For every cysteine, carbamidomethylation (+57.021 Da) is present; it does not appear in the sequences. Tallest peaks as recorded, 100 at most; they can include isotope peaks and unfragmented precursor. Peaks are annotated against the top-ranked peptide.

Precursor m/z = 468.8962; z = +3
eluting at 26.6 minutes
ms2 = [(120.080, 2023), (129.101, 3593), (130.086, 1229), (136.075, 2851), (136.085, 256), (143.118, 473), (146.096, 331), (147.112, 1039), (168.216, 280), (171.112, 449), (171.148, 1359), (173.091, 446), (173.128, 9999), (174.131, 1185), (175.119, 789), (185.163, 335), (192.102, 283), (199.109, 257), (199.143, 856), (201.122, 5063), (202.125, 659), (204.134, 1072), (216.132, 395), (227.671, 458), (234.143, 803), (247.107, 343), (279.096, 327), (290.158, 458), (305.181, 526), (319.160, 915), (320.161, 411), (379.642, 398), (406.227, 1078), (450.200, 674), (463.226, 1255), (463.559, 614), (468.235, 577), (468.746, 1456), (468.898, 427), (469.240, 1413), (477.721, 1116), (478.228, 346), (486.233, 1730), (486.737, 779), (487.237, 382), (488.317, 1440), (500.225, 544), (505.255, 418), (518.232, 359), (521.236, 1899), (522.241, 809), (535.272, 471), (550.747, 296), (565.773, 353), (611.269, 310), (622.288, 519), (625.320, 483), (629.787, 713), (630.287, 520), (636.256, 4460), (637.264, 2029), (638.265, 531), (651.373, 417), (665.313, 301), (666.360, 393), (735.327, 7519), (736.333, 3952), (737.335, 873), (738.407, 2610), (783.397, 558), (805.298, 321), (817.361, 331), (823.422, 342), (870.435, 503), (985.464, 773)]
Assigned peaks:
129.101  y1-18
136.075  Imm-Y
120.080  b2-18(2+)
463.226  p-17(3+)
130.086  y1-17
406.227  y4
147.112  y1
234.143  y2
985.464  y9
629.787  b11(2+)
463.559  p-17(3+) iso1
783.397  y7
500.225  b8(2+)
305.181  y3
630.287  b11(2+) iso1
622.288  b5
870.435  y8
468.898  p(3+)
320.161  internal-FTA
216.132  y2-18
518.232  b4-17
550.747  b9(2+)
Proposed peptide: KQYDSFT(-h2o)FTASK (confidence 0.85)
Elemental formula: C65H93N15O20
Theoretical neutral mass: 1403.6721 Da
Mass error: -3.8 ppm
Matched intensity: 24%
Bonds covered: 7 of 11
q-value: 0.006
Observed mass: 1403.667 Da
Order not fixed by the main ion series: K1-Y3, F6-F8

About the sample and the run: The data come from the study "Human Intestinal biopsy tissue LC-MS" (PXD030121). The specimen is from Homo sapiens. Recorded for this sample: material: colon biopsy tissue; clinical group: severe ulcerative colitis; treatment: none (no infliximab history). Digestion enzyme: trypsin. Data were collected with HCD fragmentation on Orbitrap Exploris 480.